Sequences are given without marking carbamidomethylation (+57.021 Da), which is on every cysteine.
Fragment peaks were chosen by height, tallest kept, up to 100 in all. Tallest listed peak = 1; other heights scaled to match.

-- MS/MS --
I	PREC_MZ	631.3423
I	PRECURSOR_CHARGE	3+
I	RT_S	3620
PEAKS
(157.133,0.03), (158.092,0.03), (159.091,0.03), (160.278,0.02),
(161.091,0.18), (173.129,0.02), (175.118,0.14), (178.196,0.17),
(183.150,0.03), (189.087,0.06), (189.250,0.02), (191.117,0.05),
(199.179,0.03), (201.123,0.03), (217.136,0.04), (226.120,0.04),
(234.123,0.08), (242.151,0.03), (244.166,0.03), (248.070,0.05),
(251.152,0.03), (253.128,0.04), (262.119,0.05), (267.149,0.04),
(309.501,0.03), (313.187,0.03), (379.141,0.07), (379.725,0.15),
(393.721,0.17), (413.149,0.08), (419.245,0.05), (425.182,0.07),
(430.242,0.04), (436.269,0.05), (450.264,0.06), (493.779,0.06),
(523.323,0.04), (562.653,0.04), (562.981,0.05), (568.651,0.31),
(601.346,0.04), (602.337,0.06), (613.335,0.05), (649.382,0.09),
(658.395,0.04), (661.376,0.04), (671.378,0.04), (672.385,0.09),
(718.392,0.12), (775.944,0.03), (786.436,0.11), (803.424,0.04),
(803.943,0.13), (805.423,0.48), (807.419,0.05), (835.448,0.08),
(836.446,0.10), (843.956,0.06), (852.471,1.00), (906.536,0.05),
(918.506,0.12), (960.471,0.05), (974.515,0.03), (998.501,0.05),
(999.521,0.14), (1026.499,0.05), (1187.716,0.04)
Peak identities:
  175.12 y1+
  419.25 y3+
  661.38 y5+
  718.39 y6+
  805.42 y7+
  918.51 y8+
  803.94 y14++
  852.47 y15++
  568.65 y15+++
  189.09 b2+
  974.52 b9+
  158.09 y1-NH3+
  843.96 y15-NH3++
  161.09 a2+
  173.13 int. LS-CO
  201.12 int. LS
  226.12 int. PQ
  251.15 int. HL
Candidates: {"STPGLRPQHLSGLEMIR": "99%"}
Mass error: -2.5 ppm | Explained intensity: 50% | Backbone bonds with an ion: 8 of 16 | Protein's organism: Homo sapiens | Observed mass: 1891.005 Da

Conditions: The sample was taken from Homo sapiens. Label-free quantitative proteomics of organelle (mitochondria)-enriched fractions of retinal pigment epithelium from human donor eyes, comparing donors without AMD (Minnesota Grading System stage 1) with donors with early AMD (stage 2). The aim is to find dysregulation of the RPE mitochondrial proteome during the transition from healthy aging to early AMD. Conditions of this sample: material: retinal pigment epithelium, organelle-enriched fraction; clinical group: no AMD (Minnesota Grading System stage 1). Peptides were generated by digestion with trypsin. Data acquired on Orbitrap Fusion Lumos.